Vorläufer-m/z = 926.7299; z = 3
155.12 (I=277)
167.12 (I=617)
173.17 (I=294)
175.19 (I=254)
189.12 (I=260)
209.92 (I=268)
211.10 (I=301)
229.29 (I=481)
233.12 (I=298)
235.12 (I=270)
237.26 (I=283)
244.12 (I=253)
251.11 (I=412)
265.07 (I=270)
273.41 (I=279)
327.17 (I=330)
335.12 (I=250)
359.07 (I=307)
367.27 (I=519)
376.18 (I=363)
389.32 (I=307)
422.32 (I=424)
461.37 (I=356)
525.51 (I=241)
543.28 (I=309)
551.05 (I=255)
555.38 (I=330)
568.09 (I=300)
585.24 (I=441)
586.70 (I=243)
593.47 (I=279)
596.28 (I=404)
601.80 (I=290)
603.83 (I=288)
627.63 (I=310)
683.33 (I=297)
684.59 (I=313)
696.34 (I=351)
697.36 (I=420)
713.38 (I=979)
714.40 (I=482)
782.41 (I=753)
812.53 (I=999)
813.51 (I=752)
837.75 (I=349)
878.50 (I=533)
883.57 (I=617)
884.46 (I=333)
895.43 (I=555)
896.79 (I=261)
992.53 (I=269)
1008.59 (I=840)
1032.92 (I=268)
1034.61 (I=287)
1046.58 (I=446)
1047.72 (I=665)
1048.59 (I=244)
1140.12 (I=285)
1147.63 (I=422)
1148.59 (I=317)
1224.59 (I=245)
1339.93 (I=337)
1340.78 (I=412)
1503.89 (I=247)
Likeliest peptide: GNDDH(cam)WIIDTDYETYAVQYSC(cam)R
Estimated probability: 0.35
Lower-ranked matches: (cam)-GNDDHWIIDTDYETYAVQYSC(cam)R (0.20); GND(cam)DHWIIDTDYETYAVQYSC(cam)R (0.10); GNDD(cam)HWIIDTDYETYAVQYSC(cam)R (0.05)
Precursor neutral mass: 2777.168 Da
Fragment ions (first sequence): 812.53 (y6), 713.38 (y5), 1008.59 (b8), 782.41 (b6), 883.57 (y7), 895.43 (b7), 714.40 (y5 iso1), 1046.58 (y8), 585.24 (y4), 422.32 (y3), 1147.63 (y9), 596.28 (b5), 884.46 (y7 iso1), 1148.59 (y9 iso1), 155.12 (b2-NH3), 175.19 (y1), 335.12 (y2), 1224.59 (b10)

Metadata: Proteins were proteolysed with trypsin. Fragmentation method: HCD. Fragment masses are of low resolution, good to about 0.5 m/z.